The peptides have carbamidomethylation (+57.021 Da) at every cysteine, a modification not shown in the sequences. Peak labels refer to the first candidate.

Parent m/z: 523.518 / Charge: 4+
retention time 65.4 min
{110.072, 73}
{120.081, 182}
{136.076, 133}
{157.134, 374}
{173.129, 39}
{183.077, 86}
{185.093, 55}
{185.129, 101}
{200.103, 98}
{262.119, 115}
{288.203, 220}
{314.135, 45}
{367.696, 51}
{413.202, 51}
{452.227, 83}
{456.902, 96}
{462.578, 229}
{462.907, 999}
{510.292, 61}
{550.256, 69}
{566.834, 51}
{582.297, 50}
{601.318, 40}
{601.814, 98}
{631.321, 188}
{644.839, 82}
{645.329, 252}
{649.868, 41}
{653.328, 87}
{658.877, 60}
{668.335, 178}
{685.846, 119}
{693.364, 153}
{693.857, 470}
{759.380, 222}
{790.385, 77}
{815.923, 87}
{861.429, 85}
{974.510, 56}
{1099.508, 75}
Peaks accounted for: 452.227: y4; 685.846: y12++; 759.380: y13++; 815.923: y14++; 582.297: y15+++; 631.321: y16+++; 200.103: b2; 183.077: b2-NH3; 790.385: b7-H2O; 120.081: immonium F; 136.076: immonium Y
Sequence: AQFNIFSKRPTFSN(deam)GYGR
Conf.: moderate, 80%
Precursor neutral mass: 2090.043 Da

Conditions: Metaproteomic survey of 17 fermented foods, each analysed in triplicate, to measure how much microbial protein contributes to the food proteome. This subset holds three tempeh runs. Experimental condition: material: tempeh; extract: SDS lysate, S-Trap tryptic peptides. enzyme=trypsin. The instrument was Orbitrap Exploris 480, and the fragmentation method was HCD.